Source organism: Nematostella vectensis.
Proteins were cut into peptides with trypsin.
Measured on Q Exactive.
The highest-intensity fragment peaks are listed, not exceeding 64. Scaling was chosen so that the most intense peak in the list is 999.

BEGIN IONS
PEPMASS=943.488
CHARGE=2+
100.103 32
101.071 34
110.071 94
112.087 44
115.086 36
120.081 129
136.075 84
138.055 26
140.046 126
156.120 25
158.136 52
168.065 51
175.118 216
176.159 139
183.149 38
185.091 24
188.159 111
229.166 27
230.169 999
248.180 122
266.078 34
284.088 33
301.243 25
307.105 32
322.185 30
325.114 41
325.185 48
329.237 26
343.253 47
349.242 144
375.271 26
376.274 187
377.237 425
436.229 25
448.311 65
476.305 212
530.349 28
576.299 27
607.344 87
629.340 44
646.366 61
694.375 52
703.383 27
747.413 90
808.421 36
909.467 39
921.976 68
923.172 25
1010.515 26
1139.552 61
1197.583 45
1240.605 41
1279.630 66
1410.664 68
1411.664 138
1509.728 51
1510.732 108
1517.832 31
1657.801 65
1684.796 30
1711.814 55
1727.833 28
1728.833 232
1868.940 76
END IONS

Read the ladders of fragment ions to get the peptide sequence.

The neutral mass of the precursor (m/z 943.488, 2+) is 1884.961 Da.

The y series goes from the C-terminus, and its starting value is water plus a proton (19.018):
y1 175.118: +156.100 = R
y2 322.185: +147.067 = F
y3 436.229: +114.044 = N
y5 646.366: +210.137 = possibly L/I + P (order not shown)
y6 747.413: +101.047 = T
y? 1279.630: +532.217 = a stretch of undetermined residues
y? 1410.664: +131.034 = M
y? 1509.728: +99.064 = V
Beyond the last y ion, up to the whole peptide (MH+): 376.24 = F with the terminal +229.16

b ions: N-terminus first, starting mass one proton (1.007):
b1 377.237: +376.230 = F with the terminal +229.16
b2 476.305: +99.068 = V
b3 607.344: +131.039 = M
b4 694.375: +87.031 = S
b5 808.421: +114.046 = N
b6 909.467: +101.046 = T
b7 1010.515: +101.048 = T
b8 1139.552: +129.037 = E
b9 1240.605: +101.053 = T

From these steps alone: (tmt)-FVMSNTTET<210.137>NFR.

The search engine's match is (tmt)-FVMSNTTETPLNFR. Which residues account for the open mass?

PL accounts for the 210.137 gap (calc. 210.137).
The whole peptide comes to 1884.961 Da, against 1884.961 measured.

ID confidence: 99%
Fragment matches: 112.087 [imm. R-NH3], 120.081 [imm. F], 175.118 [y1], 230.169 [tag ion], 322.185 [y2], 325.185 [int. PLN], 349.242 [a1], 377.237 [b1], 436.229 [y3], 448.311 [a2], 476.305 [b2], 607.344 [b3], 629.340 [y5-NH3], 646.366 [y5], 694.375 [b4], 747.413 [y6], 808.421 [b5], 909.467 [b6], 1010.515 [b7], 1139.552 [b8], 1240.605 [b9], 1279.630 [y11], 1410.664 [y12], 1509.728 [y13]